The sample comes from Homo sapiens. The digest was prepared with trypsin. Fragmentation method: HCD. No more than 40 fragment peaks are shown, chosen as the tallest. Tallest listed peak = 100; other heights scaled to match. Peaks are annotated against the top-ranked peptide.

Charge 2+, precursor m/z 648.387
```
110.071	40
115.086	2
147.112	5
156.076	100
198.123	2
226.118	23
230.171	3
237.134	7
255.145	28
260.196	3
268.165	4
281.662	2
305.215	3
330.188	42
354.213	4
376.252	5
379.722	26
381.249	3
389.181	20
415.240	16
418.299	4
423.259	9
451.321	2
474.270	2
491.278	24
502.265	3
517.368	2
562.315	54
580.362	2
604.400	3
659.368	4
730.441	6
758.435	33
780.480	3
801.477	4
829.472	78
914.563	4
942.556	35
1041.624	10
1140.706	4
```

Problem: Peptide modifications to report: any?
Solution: Yes, it has a TMTpro tag on the N-terminus.

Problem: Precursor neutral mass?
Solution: 1294.759 Da. Working: subtract the proton mass 1.00728 from the m/z, then multiply by 2.

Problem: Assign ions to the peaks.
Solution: imm. H 110.07, y1 156.08, y2-H2O 237.13, y2 255.15, int APV 268.17, intact tag 305.22, y3 354.21, b1 376.25, int PVAL 381.25, b2 491.28, b3 562.32, b4 659.37, a5 730.44, b5 758.44, a6 801.48, b6 829.47, a7 914.56, b7 942.56, b8 1041.62

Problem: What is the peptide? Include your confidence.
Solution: (tmtpro)-ADAPVALVVH - 0.99